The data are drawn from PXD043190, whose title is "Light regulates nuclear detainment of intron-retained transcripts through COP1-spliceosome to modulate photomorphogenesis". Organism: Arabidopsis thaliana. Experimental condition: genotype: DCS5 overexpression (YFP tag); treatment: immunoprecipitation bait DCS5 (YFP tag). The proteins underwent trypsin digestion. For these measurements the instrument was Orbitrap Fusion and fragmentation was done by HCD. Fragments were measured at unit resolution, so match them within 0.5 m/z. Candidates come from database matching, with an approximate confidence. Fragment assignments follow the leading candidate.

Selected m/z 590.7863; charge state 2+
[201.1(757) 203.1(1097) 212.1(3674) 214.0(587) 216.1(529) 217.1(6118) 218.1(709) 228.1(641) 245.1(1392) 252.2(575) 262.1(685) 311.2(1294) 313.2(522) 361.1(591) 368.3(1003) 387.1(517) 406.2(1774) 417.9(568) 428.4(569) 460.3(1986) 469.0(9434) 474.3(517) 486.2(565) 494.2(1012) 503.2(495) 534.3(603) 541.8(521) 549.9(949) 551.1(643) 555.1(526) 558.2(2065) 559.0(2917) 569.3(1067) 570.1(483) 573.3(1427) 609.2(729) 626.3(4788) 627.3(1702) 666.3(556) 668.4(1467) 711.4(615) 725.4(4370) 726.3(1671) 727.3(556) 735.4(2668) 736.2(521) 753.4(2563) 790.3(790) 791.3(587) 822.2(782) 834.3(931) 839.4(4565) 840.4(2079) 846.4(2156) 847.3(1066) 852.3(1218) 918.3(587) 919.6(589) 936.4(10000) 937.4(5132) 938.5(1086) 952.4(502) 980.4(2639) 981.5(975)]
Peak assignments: [(217.1, "a2"), (228.1, "b2-NH3"), (245.1, "b2"), (262.1, "y2"), (406.2, "y4"), (428.4, "a4"), (469.0, "y9 2+"), (534.3, "y10 2+"), (569.3, "y5"), (570.1, "y5 M+1"), (609.2, "y6-NH3"), (626.3, "y6"), (627.3, "y6 M+1"), (725.4, "y7"), (726.3, "y7 M+1"), (839.4, "y8"), (840.4, "y8 M+1"), (936.4, "y9"), (937.4, "y9 M+1")]
Best match: LMPNVGYGSDK
Confidence: confident
Formula: C51H81N13O17S
Calculated monoisotopic mass: 1179.5594 Da
Share of listed intensity explained: 54%
Observed mass: 1179.558 Da
Peptide ends: one end was not made by the enzyme
Order not shown by the fragments: G8-S9, D10-K11